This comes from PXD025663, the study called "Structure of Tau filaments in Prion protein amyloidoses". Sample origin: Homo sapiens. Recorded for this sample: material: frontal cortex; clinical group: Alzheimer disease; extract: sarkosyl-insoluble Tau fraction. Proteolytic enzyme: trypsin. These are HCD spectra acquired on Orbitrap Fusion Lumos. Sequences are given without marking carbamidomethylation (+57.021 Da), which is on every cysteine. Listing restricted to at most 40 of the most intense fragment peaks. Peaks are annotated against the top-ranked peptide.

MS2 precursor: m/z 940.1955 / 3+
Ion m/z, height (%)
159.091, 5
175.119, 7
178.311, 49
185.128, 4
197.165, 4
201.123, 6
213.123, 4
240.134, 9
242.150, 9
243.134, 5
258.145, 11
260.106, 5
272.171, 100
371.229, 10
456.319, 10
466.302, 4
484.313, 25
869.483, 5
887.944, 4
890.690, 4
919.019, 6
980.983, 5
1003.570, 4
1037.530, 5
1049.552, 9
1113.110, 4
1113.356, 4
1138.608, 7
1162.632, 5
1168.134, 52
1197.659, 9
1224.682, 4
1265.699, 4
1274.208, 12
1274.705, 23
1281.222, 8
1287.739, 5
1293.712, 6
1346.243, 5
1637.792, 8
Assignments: 175.119: y1+, 272.171: y2+, 1197.659: y12+, 1168.134: y22++, 1224.682: y23++, 1281.222: y24++, 258.145: b2+, 371.229: b3+, 484.313: b4+, 1274.208: b24++, 240.134: b2-H2O+, 466.302: b4-H2O+, 1265.699: b24-NH3++, 456.319: a4+, 185.128: int. AL, 242.150: int. QL, 243.134: int. EL, 1274.705: b24++ isotope
Candidates: {"KELIPTEEALRLLDAQLATGGIVDPR": 0.60}
Precursor neutral mass: 2817.565 Da